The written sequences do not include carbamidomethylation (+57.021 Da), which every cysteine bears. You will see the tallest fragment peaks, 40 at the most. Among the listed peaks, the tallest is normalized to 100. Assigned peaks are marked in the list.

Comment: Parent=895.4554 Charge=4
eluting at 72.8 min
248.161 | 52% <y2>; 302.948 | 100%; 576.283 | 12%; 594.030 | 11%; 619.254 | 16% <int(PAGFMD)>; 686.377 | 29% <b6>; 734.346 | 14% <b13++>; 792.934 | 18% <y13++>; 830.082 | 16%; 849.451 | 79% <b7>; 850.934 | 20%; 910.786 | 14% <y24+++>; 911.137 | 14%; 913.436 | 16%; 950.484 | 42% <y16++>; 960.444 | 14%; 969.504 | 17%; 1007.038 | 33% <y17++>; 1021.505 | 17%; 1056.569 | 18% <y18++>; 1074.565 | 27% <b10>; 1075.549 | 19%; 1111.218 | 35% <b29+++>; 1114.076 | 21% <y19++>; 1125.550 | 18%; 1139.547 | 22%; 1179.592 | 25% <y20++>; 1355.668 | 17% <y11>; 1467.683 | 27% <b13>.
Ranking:
#1 VRTDITYPAGFMDVISIDKTGENFRLIYDTK 90%
Molecular formula: C161H252N40O50S
Monoisotopic mass: 3577.8127 Da
Precursor error: -5.6 ppm
Matched intensity: 61%
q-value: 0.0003
From protein: Small ribosomal subunit protein eS4, X isoform (RPS4X, P62701)
Order not shown by the fragments: V1-T6, P8-G10, S16-D18, K19-T20, G21-D29, T30-K31

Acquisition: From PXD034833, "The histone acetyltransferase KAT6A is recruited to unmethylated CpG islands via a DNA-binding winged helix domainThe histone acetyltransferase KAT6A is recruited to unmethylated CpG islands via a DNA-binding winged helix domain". Organism: Homo sapiens. Recorded for this sample: strain: HEK293; material: cells; extract: FLAG immunoprecipitation. The digestion used trypsin. Instrument: Q Exactive HF; fragmentation: HCD.